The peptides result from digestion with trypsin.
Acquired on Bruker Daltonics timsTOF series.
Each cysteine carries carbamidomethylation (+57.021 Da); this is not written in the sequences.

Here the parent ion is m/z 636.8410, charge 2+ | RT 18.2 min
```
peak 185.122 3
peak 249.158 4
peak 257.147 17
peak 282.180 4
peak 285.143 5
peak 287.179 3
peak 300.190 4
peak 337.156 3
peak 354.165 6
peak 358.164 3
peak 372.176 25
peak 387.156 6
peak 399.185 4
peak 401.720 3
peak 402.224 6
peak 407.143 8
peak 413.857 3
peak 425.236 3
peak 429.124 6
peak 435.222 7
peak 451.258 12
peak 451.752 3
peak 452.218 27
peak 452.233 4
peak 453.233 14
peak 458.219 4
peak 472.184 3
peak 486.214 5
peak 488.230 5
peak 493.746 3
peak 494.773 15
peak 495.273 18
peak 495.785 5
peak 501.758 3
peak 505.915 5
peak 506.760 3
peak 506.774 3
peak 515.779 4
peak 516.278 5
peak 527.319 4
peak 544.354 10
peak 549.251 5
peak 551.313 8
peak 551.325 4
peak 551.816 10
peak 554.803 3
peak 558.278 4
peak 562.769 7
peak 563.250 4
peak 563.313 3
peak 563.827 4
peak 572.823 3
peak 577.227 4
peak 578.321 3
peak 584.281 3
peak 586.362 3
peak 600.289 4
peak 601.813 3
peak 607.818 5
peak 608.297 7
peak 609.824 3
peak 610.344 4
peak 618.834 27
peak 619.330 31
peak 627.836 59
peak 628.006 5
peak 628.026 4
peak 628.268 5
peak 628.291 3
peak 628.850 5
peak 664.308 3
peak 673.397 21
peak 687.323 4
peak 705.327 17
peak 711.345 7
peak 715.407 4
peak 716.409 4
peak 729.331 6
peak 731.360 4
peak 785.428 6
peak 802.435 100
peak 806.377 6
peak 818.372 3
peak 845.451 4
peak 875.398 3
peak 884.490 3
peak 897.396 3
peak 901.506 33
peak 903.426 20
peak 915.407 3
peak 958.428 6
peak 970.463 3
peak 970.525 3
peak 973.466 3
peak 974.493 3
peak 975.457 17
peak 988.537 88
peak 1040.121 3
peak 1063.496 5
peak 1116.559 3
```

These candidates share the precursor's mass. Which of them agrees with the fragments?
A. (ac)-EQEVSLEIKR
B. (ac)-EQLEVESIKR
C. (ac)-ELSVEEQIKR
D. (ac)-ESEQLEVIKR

Select C ((ac)-ELSVEEQIKR). The matched b and y ions number 2 for A, 2 for B, 14 for C and 2 for D.

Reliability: 0.90
Interpreted peaks: y4 = 544.354, y5 = 673.397, y6 = 802.435, y6^2 = 401.720, y7 = 901.506, y7^2 = 451.258, y8 = 988.537, y8^2 = 494.773, y9^2 = 551.313, b2 = 285.143, b3 = 372.176, b5 = 600.289, b6 = 729.331, b8 = 970.463, y7-NH3 = 884.490, y8-H2O = 970.525, b3-H2O = 354.165, b4-H2O = 453.233, a2 = 257.147, precursor-H2O^2 = 627.836, int. LSV-H2O = 282.180, int. LSV = 300.190, int. VEEQ = 486.214, y8^2+i = 495.273, y9^2+i = 551.816